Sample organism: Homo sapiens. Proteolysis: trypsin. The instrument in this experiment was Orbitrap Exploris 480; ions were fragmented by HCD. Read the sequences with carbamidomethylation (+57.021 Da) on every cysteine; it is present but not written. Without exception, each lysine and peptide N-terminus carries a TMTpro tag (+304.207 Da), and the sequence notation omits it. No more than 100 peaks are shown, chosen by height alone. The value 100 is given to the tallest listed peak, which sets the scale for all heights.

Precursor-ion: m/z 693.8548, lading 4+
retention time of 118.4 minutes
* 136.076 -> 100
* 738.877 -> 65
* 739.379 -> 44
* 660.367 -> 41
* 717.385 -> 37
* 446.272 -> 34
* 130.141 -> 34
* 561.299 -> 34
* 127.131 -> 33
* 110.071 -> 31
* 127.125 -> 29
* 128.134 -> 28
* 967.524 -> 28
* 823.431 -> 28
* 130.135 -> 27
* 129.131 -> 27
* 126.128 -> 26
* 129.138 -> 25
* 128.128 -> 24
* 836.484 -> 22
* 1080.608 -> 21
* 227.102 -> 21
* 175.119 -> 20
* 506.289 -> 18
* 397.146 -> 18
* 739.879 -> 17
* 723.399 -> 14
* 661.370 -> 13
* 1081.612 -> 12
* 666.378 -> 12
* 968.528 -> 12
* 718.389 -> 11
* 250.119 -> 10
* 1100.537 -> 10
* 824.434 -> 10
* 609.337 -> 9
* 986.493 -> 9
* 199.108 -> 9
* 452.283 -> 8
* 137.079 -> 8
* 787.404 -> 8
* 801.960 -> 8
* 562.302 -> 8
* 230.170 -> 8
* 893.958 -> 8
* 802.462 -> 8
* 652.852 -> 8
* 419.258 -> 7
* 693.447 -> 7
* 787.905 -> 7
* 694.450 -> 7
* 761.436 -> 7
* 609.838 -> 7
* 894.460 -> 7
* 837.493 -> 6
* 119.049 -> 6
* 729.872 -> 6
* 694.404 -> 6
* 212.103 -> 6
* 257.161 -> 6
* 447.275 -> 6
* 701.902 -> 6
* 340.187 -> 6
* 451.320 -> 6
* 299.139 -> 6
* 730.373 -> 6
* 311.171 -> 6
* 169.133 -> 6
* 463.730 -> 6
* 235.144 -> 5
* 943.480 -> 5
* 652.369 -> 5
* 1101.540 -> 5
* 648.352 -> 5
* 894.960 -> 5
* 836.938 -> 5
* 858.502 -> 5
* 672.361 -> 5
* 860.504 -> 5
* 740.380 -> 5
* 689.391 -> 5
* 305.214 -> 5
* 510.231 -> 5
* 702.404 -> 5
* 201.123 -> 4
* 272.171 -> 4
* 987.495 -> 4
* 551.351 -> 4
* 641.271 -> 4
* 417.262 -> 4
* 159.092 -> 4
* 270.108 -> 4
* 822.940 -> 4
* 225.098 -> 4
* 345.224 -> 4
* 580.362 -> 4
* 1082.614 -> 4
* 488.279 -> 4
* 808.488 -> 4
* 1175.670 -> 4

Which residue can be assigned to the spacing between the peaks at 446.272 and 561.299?
Taking the difference yields 115.027, in agreement with aspartate (D), residue mass 115.027.

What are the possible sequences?
FVDGLMIHSGDPVNYYVDTAVR
Probability correct: 99%
Competing matches: -

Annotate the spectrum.
Imm-H (110.071), reporter (126.128), reporter (127.125), reporter (127.131), reporter (128.128), reporter (128.134), reporter (129.131), reporter (129.138), reporter (130.135), reporter (130.141), Imm-Y (136.076), Imm-Y+i (137.079), y1 (175.119), internal HS (225.098), y2-NH3 (257.161), internal GDP (270.108), cleaved tag (305.214), internal PVN (311.171), y3 (345.224), internal HSGD (397.146), y4 (446.272), y4+i (447.275), b1 (452.283), b2 (551.351), y5 (561.299), y5+i (562.302), b8(2+) (609.337), b8(2+)+i (609.838), b9(2+) (652.852), y6 (660.367), y6+i (661.370), b3 (666.378), b10-H2O(2+) (672.361), b4 (723.399), b11-H2O(2+) (729.872), b11-H2O(2+)+i (730.373), b11(2+) (738.877), b11(2+)+i (739.379), b11(2+)+2i (739.879), b11(2+)+3i (740.380), b12(2+) (787.404), b12(2+)+i (787.905), a5 (808.488), y7 (823.431), y7+i (824.434), b5 (836.484), b13(2+) (836.938), b5+i (837.493), b14(2+) (893.958), b14(2+)+i (894.460), b14(2+)+2i (894.960), b6 (967.524), b6+i (968.528), y8 (986.493), y8+i (987.495), b7 (1080.608), b7+i (1081.612), b7+2i (1082.614), y9 (1100.537), y9+i (1101.540)

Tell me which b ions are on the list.
b1, b2, b3, b4, b5, b6, b7, b8, b9, b11, b12, b13 and b14.

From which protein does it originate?
Small ribosomal subunit protein uS3 (RPS3, P23396), residues 152 to 173.

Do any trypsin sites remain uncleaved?
Zero missed sites.

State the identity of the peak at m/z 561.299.
Identity of m/z 561.299: y5 - the last 5 residues (DTAVR), charge 1+.